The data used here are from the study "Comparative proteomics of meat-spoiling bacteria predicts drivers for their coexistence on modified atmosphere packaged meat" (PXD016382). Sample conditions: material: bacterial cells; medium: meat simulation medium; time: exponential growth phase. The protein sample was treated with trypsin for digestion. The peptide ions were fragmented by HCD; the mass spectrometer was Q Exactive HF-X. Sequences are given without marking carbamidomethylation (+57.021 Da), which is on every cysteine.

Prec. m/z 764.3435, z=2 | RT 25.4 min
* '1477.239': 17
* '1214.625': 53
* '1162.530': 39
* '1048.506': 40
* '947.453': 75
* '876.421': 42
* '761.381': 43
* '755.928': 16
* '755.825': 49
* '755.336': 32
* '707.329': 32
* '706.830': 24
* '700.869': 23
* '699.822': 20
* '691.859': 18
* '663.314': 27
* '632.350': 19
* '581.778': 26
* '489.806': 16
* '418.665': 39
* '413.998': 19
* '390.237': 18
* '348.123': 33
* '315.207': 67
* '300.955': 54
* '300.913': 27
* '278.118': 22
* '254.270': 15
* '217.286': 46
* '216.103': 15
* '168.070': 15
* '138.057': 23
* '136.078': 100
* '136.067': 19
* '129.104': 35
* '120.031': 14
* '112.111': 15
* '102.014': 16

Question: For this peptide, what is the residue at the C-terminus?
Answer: K, that is, lysine.

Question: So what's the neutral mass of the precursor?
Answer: 1526.672 Da, i.e. (m/z − 1.00728) × 2.

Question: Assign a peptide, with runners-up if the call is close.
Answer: DSYNTAN[+0.9840]EEAREK
Confidence in the match: firm

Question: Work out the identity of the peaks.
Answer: 129.10 y1-H2O; 136.08 Y immonium; 216.10 NT internal; 278.12 YN internal; 348.12 b3-H2O; 581.78 y10^2; 632.35 y5; 663.31 y11^2; 706.83 y12^2; 707.33 y12^2 isotope; 755.34 precursor-H2O^2; 755.83 precursor-NH3^2; 761.38 y6; 876.42 y7; 947.45 y8; 1048.51 y9; 1162.53 y10

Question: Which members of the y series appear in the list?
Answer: y5, y6, y7, y8, y9, y10, y11 and y12.